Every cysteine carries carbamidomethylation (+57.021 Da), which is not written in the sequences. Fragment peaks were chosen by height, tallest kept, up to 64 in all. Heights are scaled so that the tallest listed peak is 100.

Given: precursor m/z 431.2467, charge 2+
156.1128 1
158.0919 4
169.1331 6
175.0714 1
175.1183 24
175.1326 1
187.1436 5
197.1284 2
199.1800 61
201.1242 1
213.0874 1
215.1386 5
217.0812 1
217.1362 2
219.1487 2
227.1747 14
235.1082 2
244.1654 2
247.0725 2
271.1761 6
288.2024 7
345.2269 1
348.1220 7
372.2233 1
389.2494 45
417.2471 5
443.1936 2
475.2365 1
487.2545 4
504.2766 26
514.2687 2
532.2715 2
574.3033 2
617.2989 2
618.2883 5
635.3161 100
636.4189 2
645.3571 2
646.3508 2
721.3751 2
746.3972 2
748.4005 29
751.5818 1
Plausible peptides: {"LLMDTLR": "almost certain, 99%"}
PTMs: none
Elemental formula: C37H68N10O11S
Calculated monoisotopic mass: 860.4790 Da
Precursor error: -0.1 ppm
Bond coverage: 6 of 6
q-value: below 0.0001
Protein's organism: Pseudomonas aeruginosa
Order taken from the database: none
Marked peaks: 175.12 -> y1, 288.20 -> y2, 389.25 -> y3, 504.28 -> y4, 635.32 -> y5, 748.40 -> y6, 227.17 -> b2, 158.09 -> y1-NH3, 271.18 -> y2-NH3, 372.22 -> y3-NH3, 487.25 -> y4-NH3, 618.29 -> y5-NH3, 199.18 -> a2, 187.14 -> internal TL-CO, 197.13 -> internal TL-H2O, 215.14 -> internal TL, 217.08 -> internal DT, 247.07 -> internal MD, 348.12 -> internal MDT

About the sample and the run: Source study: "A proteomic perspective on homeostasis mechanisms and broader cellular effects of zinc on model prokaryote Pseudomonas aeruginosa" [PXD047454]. Sample source (organism): Pseudomonas aeruginosa PAO1. Experimental condition: material: cells; medium: M9 minimal medium; time: 16 h (mid-log phase). The digest was prepared with trypsin. Measured on Q Exactive.